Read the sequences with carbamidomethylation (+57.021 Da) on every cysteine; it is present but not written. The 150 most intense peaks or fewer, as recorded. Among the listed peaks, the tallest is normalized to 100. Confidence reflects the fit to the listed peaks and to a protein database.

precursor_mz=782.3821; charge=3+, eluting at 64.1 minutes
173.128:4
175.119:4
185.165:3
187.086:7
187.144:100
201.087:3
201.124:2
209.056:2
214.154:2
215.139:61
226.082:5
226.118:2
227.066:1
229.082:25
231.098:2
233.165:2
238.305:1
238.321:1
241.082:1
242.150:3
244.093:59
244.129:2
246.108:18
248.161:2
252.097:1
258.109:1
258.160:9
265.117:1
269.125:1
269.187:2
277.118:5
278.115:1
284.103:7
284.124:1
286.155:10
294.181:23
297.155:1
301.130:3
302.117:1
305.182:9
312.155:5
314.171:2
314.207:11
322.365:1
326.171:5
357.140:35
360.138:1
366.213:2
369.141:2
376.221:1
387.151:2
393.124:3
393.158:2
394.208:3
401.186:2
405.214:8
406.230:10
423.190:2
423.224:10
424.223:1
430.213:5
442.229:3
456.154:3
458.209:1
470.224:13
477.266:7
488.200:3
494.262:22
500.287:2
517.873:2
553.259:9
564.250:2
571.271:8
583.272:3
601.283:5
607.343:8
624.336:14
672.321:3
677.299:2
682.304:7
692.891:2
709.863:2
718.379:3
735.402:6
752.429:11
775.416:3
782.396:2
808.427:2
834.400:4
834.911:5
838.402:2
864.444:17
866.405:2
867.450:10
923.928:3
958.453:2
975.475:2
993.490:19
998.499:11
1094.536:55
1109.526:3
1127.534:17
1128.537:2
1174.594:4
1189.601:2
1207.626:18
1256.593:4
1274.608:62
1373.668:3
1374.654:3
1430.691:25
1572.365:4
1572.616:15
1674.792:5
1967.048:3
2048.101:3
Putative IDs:
  TIVWNGPM(+15.99)GVFEMDKFATGTK (near certain, 99%)
PTMs: oxidation on M8; Chemical formula: C106H161N25O31S2; Calculated mass: 2344.1232 Da; Intensity explained: 43%; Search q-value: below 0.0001
Matched peaks: a2 = 187.144; b2 = 215.139; int(DK) = 244.129; y2 = 248.161; int(VW-28) = 258.160; int(NGP) = 269.125; int(FE) = 277.118; int(VW) = 286.155; int(WN) = 301.130; int(GPM(+15.99)) = 302.117; y3 = 305.182; b3 = 314.207; int(PM(+15.99)GV) = 401.186; y4 = 406.230; y5 = 477.266; b4 = 500.287; y6 = 624.336; int(PM(+15.99)GVFE) = 677.299; y7-17 = 735.402; y7 = 752.429; y16^2 = 866.405; y8 = 867.450; y9 = 998.499; y10-18 = 1109.526; y10 = 1127.534; y10 M+1 = 1128.537; y11-18 = 1256.593; y11 = 1274.608; y12 = 1373.668; y13 = 1430.691; y15 = 1674.792

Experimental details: The sample was prepared from Schistosoma mansoni. Adult worms perfused from mice at 45 days, fixed in RNAlater, microdissected; sonicated, RapiGest denaturation, reduction/alkylation, trypsin digestion; nano-LC-MS/MS DDA on Q Exactive HF, Orbitrap Fusion (CID/HCD) or Q Exactive (geLC). Experimental condition: material: esophageal fragment; time: adult, 45 days after mouse infection. Digestion enzyme: trypsin.